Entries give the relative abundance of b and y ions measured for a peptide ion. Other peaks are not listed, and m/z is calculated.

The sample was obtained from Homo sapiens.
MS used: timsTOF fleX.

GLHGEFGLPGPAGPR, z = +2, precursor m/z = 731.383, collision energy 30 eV
308.172:6.0(b3)  494.236:62.6(b5)  497.283:45.8(y5)  554.305:44.0(y6)  641.304:54.2(b6)
651.357:100.0(y7)  698.326:24.7(b7)  764.441:28.9(y8)  811.410:49.4(b8)  821.463:48.2(y9)
968.531:34.3(y10)  1097.574:20.5(y11)  1154.595:30.1(y12)

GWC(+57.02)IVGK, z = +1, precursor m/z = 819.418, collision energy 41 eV
303.203:44.6(y3)  404.139:100.0(b3)  416.287:49.3(y4)  517.223:23.6(b4)  576.317:56.7(y5)
616.291:36.5(b5)  673.313:8.1(b6)

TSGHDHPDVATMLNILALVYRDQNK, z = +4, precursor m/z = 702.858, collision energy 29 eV
424.170:90.0(b8²⁺)  473.704:45.4(b9²⁺)  498.194:29.2(b5)  509.223:65.4(b10²⁺)  553.801:100.0(y9²⁺)
559.747:69.2(b11²⁺)  625.267:73.8(b12²⁺)  635.253:43.1(b6)  660.342:80.0(y5)  681.809:92.3(b13²⁺)
723.907:49.2(y12²⁺)  738.830:48.5(b14²⁺)  780.449:85.4(y13²⁺)  795.372:47.7(b15²⁺)  896.493:34.6(y15²⁺)
922.474:37.7(y7)  943.975:62.3(b18²⁺)  946.401:16.1(b9)  981.546:70.0(y17²⁺)  1035.558:47.7(y8)
1106.595:36.9(y9)  1249.527:30.0(b12)  1446.806:6.9(y12)